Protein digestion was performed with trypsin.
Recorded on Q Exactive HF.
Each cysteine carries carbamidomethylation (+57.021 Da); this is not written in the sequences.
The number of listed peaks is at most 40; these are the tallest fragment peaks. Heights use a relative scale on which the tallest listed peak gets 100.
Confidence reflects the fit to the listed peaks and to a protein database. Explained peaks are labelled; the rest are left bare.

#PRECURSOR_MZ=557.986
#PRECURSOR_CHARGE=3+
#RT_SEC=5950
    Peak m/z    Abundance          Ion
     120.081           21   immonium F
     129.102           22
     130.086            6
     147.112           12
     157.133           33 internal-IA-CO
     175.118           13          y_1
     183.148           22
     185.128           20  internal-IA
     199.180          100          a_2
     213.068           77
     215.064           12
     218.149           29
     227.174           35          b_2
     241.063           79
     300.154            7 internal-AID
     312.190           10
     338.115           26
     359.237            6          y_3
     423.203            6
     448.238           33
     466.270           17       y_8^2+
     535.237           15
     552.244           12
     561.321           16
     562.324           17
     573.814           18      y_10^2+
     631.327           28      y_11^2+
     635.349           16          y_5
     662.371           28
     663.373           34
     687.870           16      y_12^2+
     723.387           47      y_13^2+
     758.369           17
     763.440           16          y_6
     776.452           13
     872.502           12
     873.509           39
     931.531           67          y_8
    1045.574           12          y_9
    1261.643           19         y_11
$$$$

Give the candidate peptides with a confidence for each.
IIAIDTNPAKFELAR [high, 99%]